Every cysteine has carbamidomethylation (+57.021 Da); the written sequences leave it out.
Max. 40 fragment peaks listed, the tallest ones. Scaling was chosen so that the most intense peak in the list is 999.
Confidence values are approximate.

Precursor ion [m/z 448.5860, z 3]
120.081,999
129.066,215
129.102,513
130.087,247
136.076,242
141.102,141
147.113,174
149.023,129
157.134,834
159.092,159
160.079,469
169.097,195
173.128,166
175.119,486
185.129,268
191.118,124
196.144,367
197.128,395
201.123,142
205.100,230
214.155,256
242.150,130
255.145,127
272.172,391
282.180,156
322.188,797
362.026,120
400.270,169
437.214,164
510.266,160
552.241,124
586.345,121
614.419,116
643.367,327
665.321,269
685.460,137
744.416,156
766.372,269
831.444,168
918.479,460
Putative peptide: ALQISSTGWKPR, 99%
Formula: C60H98N18O17
Monoisotopic mass: 1342.7357 Da
Error: +0.3 ppm
Backbone bonds with an ion: 9 of 11
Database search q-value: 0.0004
Protein match: MIF4G domain-containing protein (KXV57_001192, A0A9P8NMX2)
Residues: 1073-1084
Species: Aspergillus fumigatus
Order not fixed by the main ion series: A1-L2, Q3-I4
Assignments:
* 157.134 = a2
* 159.092 = imm. W
* 173.128 = int. IS-CO
* 175.119 = y1
* 185.129 = b2
* 201.123 = int. IS
* 214.155 = int. LQ-CO
* 242.150 = int. LQ
* 255.145 = y2-NH3
* 272.172 = y2
* 322.188 = y5++
* 400.270 = y3
* 586.345 = y4
* 643.367 = y5
* 744.416 = y6
* 831.444 = y7
* 918.479 = y8

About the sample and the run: The sample analysed here came from Aspergillus fumigatus CEA10. The digesting enzyme was trypsin. Run on Q Exactive HF.